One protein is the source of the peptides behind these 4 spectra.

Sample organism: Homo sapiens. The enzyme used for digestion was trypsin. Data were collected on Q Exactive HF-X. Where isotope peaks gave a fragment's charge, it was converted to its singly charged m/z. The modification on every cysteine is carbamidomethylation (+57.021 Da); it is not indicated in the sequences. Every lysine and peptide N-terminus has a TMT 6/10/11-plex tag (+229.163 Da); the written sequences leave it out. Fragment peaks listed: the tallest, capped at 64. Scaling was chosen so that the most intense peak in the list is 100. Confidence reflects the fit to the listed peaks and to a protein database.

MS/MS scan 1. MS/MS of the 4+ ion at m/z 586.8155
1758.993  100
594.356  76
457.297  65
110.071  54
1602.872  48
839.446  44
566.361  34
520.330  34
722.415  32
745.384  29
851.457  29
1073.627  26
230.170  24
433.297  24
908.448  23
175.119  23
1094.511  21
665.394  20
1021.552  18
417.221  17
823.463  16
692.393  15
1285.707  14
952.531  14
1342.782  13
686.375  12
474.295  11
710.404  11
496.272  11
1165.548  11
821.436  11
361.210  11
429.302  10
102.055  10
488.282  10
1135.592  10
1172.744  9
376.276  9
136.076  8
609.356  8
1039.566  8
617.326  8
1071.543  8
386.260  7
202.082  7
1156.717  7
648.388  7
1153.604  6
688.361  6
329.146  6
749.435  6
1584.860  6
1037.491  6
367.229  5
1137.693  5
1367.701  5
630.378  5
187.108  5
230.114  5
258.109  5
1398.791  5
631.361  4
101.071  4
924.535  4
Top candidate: HELTEISNVDVETQSGK 0.99
Peak annotations: imm Q 101.071 | imm E 102.055 | imm H 110.071 | tag ion 230.170 | internal NVD 329.146 | b1 367.229 | y1 376.276 | y2 433.297 | b2 496.272 | y3 520.330 | b3 609.356 | y4-H2O 630.378 | y4-NH3 631.361 | y4 648.388 | b4-H2O 692.393 | b4 710.404 | y5 749.435 | b5-H2O 821.436 | b5 839.446 | a6 924.535 | b6 952.531 | b7-H2O 1021.552 | b7 1039.566 | b8-H2O 1135.592 | b8 1153.604 | b10 1367.701

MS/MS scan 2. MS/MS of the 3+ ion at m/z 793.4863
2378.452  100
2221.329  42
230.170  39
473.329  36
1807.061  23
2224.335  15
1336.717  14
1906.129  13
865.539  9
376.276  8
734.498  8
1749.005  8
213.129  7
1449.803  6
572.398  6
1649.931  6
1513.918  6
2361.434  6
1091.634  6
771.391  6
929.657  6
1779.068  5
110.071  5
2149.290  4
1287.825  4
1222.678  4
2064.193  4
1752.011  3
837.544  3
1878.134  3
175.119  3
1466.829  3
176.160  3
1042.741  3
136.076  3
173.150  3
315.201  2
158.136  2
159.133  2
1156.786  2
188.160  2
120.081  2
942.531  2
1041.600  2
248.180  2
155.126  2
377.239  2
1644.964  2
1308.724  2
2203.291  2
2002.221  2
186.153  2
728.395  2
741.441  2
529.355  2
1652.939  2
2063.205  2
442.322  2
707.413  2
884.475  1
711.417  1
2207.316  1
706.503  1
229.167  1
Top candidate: FKMPEMNIKVPK 0.99
Peak annotations: imm F 120.081 | tag ion 230.170 | y1 376.276 | b1 377.239 | y2 473.329 | y3 572.398 | a2 706.503 | b2 734.498 | a3 837.544 | b3 865.539 | y4 929.657 | internal PEMNIK 942.531 | y5 1042.741 | b5 1091.634 | y6 1156.786 | b6 1222.678 | y7 1287.825 | a7 1308.724 | b7 1336.717 | b8 1449.803 | y9 1513.918 | y10 1644.964 | a9 1779.068 | b9 1807.061 | a10 1878.134 | b10 1906.129 | y11 2002.221 | precursor 2378.452

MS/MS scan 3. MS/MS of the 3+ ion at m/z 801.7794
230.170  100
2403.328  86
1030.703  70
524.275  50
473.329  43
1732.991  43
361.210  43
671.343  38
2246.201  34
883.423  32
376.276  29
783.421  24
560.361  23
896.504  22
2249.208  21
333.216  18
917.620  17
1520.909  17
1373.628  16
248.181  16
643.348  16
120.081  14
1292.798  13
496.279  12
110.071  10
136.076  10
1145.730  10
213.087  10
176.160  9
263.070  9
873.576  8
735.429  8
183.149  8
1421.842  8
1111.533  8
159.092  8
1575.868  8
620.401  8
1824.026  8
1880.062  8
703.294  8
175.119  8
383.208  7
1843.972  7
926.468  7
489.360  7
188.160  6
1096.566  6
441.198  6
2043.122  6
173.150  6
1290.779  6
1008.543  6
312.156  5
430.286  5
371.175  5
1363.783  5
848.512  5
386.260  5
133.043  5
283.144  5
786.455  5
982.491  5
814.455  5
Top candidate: MYFPDVEFDIKSPK 0.99
Peak annotations: imm F 120.081 | imm Y 136.076 | internal PD 213.087 | tag ion 230.170 | internal PDV 312.156 | a1 333.216 | b1 361.210 | y1 376.276 | internal PDVE 441.198 | y2 473.329 | a2 496.279 | b2 524.275 | y3 560.361 | a3 643.348 | b3 671.343 | internal PDVEFD 703.294 | b5 883.423 | y4 917.620 | b6 982.491 | y5 1030.703 | b7 1111.533 | y6 1145.730 | y7 1292.798 | b9 1373.628 | y8 1421.842 | y9 1520.909 | y11 1732.991 | b11 1843.972 | y12 1880.062 | y13 2043.122 | precursor 2403.328

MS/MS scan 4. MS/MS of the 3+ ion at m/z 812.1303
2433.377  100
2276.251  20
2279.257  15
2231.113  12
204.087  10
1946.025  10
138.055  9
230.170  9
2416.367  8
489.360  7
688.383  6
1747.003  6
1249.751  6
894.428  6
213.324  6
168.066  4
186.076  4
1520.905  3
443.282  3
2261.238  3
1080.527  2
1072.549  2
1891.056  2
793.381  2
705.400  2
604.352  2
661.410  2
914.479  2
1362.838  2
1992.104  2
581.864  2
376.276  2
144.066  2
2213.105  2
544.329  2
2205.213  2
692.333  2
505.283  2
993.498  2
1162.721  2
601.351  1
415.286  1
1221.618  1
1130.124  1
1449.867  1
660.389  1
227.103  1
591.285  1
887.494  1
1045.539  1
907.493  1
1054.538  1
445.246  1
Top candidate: GGVTGSPEASISGSKGDLK 0.99
Peak annotations: tag ion 230.170 | y1 376.276 | a3 415.286 | b3 443.282 | y2 489.360 | b4 544.329 | y7++ 581.864 | b5 601.351 | a6 660.389 | y4 661.410 | b6 688.383 | b15++ 887.494 | b16-NH3++ 907.493 | b8 914.479 | b10-H2O 1054.538 | b10 1072.549 | y7 1162.721 | y8 1249.751 | y9 1362.838 | y10 1449.867 | y11 1520.905 | y13 1747.003 | y15 1891.056 | b17 1946.025 | y16 1992.104

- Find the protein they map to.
  Neuroblast differentiation-associated protein AHNAK (AHNAK, Q09666).